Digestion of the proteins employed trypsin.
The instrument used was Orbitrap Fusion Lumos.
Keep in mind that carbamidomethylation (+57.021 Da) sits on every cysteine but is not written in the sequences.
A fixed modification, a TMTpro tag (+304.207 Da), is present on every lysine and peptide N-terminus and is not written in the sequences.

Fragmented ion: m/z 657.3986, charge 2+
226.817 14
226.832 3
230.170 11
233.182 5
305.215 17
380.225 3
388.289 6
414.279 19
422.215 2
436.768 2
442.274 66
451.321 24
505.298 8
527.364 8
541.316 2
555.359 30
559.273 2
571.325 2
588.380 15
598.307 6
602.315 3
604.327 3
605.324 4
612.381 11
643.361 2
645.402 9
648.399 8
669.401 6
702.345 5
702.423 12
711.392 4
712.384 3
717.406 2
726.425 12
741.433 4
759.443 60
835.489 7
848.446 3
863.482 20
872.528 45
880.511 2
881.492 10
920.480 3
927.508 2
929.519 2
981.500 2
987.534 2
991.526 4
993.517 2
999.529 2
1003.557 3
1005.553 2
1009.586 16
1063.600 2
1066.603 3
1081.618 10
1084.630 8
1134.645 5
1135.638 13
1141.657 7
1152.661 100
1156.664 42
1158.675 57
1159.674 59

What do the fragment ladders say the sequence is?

The precursor at m/z 657.3986 with charge 2+ has a neutral mass of 1312.783 Da.

y ladder from the C-terminus, baseline water + proton = 19.018:
y1 451.321: +432.303 = K(+304.21)
y2 588.380: +137.059 = H
y3 645.402: +57.022 = G
y4 702.423: +57.021 = G
y5 759.443: +57.020 = G
y6 872.528: +113.085 = L/I
MH+ exceeds the last y ion by 441.26, corresponding to H with the terminal +304.21

b series from the N-terminal end, starting value H+ (1.007):
b1 442.274: +441.267 = H with the terminal +304.21
b2 555.359: +113.085 = L/I
b3 612.381: +57.022 = G
b4 669.401: +57.020 = G
b5 726.425: +57.024 = G
b6 863.482: +137.057 = H
Gap between the last b ion and the whole peptide (MH+, less water): 432.30 = K(+304.21)

The peptide HIGGGHK is the match, with a theoretical mass of 1312.786 Da. Telling L from I takes more than these masses.

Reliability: 99%
Annotation: 305.215 = whole tag; 380.225 = y5²⁺; 414.279 = a1; 436.768 = y6²⁺; 442.274 = b1; 451.321 = y1; 527.364 = a2; 555.359 = b2; 588.380 = y2; 612.381 = b3; 645.402 = y3; 648.399 = prec-H2O²⁺; 669.401 = b4; 702.423 = y4; 726.425 = b5; 759.443 = y5; 835.489 = a6; 863.482 = b6; 872.528 = y6